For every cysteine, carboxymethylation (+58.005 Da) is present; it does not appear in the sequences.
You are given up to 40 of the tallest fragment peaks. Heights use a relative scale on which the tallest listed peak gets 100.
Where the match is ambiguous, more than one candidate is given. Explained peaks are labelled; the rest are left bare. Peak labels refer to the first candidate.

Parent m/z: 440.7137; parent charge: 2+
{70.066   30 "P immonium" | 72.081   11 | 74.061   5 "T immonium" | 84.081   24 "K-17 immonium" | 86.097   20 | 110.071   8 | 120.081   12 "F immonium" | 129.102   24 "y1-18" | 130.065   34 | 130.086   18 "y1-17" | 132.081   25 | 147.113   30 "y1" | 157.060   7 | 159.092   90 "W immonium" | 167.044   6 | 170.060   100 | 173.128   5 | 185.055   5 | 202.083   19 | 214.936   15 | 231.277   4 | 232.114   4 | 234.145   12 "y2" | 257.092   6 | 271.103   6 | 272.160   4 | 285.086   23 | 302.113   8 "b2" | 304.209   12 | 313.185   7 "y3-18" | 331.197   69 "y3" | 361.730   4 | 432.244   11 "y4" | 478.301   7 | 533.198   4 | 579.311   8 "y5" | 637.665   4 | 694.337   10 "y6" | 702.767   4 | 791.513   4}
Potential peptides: {"WDFTPSK": 0.99}
Mods: none; Calculated mass: 879.4127 Da; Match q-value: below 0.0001; Species: Callithrix jacchus; Stretches of unproven order: none

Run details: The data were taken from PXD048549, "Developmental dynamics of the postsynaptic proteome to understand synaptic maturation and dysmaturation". Species listed for the study: Callithrix jacchus and Mus musculus. Postsynaptic density purified by differential and sucrose gradient centrifugation; reduction, carboxymethylation, desalting, trypsin digestion; nano-LC C18 250 min gradient on Q Exactive HF-X, positive mode, top-10 data-dependent acquisition, label-free quantification. The sample: health: normal; time: adult; extract: postsynaptic density fraction. Proteins were proteolysed with trypsin. Mass spectrometer Q Exactive HF-X, fragmentation HCD.